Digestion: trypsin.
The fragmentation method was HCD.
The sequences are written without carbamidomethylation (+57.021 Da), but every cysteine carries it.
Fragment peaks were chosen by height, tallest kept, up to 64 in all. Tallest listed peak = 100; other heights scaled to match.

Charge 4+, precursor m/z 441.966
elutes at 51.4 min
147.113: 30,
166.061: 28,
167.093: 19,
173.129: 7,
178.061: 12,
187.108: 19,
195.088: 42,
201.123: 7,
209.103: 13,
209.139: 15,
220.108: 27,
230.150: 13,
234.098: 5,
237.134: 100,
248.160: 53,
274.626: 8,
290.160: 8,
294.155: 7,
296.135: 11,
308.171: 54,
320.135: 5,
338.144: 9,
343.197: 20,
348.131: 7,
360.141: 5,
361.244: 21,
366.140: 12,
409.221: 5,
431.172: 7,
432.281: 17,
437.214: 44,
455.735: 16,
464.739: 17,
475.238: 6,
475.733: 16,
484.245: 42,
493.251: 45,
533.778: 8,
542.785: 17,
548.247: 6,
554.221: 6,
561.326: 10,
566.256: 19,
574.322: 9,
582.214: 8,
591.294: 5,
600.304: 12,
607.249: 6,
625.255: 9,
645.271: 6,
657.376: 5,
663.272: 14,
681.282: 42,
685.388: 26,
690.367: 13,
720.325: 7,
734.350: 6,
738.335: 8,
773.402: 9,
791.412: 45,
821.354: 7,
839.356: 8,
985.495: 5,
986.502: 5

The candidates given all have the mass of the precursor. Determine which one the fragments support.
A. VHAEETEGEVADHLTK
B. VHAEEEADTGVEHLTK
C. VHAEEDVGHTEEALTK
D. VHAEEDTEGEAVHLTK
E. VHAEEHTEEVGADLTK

C fits best.

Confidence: high
Annotated peaks:
m/z 147.113: y1
m/z 248.160: y2
m/z 361.244: y3
m/z 432.281: y4
m/z 561.326: y5
m/z 690.367: y6
m/z 791.412: y7
m/z 464.739: y8(2+)
m/z 985.495: y9
m/z 493.251: y9(2+)
m/z 542.785: y10(2+)
m/z 600.304: y11(2+)
m/z 237.134: b2
m/z 308.171: b3
m/z 437.214: b4
m/z 566.256: b5
m/z 681.282: b6
m/z 230.150: y2-H2O
m/z 773.402: y7-H2O
m/z 455.735: y8-H2O(2+)
m/z 484.245: y9-H2O(2+)
m/z 533.778: y10-H2O(2+)
m/z 591.294: y11-H2O(2+)
m/z 290.160: b3-H2O
m/z 548.247: b5-H2O
m/z 274.626: b5-H2O(2+)
m/z 663.272: b6-H2O
m/z 209.139: a2
m/z 409.221: a4
m/z 167.093: int GH-CO
m/z 195.088: int GH
m/z 209.103: int HA
m/z 294.155: int VGH
m/z 296.135: int GHT
m/z 320.135: int HAE-H2O
m/z 338.144: int HAE
m/z 360.141: int TEE
m/z 986.502: y9 isotope